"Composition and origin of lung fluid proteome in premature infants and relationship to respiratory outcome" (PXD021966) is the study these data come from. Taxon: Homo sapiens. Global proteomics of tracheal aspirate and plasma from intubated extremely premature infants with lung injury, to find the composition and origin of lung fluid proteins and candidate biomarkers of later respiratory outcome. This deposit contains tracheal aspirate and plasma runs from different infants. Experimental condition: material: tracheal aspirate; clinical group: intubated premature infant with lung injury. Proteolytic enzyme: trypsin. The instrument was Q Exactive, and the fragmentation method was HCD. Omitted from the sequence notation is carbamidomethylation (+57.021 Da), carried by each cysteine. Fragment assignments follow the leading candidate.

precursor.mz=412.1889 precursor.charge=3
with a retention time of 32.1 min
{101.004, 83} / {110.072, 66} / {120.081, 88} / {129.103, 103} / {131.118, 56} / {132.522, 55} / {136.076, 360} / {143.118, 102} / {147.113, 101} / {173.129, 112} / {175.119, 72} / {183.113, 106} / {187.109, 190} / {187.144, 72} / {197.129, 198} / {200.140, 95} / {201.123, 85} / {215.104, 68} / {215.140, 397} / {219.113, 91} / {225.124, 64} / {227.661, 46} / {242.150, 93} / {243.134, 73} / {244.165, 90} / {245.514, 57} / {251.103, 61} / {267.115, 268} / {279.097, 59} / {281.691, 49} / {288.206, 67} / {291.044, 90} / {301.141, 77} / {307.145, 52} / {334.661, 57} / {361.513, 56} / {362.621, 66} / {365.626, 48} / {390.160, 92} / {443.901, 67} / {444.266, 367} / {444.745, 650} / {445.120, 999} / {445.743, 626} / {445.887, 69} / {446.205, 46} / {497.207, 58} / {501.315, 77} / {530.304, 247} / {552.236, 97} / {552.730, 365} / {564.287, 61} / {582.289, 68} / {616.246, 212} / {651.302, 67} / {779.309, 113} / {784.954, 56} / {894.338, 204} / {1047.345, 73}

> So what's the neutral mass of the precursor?
In daltons, 1233.545, from (m/z − 1.00728) × 3.

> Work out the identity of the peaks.
110.072  imm. H
129.103  y1-H2O
136.076  imm. Y
147.113  y1
225.124  b2-NH3
242.150  b2
307.145  y2
390.160  y6++
497.207  y8++
552.236  y9-H2O++
552.730  y9-NH3++
616.246  y5
779.309  y6
894.338  y7

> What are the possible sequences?
IQVDYDGHCK
Match confidence: 99%
Runners-up: none found

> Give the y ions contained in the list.
y1, y2, y5, y6, y7 and y8.